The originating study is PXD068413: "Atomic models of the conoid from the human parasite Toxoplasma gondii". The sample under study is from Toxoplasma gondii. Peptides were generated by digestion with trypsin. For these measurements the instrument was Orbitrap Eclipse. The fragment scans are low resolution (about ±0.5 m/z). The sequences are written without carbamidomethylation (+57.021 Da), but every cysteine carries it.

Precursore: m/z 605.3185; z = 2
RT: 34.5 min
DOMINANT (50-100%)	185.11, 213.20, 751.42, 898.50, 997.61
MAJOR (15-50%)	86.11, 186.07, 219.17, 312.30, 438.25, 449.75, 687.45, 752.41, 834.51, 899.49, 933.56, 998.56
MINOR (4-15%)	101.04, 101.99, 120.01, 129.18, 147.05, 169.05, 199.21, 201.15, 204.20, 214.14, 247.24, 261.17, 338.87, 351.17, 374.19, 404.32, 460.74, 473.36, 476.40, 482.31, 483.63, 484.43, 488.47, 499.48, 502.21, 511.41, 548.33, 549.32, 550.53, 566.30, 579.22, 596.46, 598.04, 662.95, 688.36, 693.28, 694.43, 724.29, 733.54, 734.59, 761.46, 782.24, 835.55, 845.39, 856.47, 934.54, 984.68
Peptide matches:
  LVVFGQQSM[Oxidation]GK, near certain
Elemental formula: C53H88N14O16S
Calculated mass: 1208.6223 Da
Precursor error: +0.1 ppm
Cleavages seen: 9 of 10
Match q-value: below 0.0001
Protein: Arginyl-tRNA synthetase (TGME49_270690, S8GIW4)
Position in protein: 119-129
Taxon: Toxoplasma gondii
Assignments: 120.01 (Imm-F); 129.18 (y(1)-H2O); 147.05 (y(1)); 185.11 (a(2)); 204.20 (y(2)); 213.20 (b(2)); 312.30 (b(3)); 351.17 (y(3)); 438.25 (y(4)); 449.75 (y(8) 2+); 488.47 (a(5)); 548.33 (y(5)-H2O); 549.32 (y(5)-NH3); 566.30 (y(5)); 596.46 (precursor-H2O 2+); 694.43 (y(6)); 733.54 (y(7)-H2O); 751.42 (y(7)); 752.41 (y(7) isotope); 898.50 (y(8)); 899.49 (y(8) isotope); 997.61 (y(9)); 998.56 (y(9) isotope)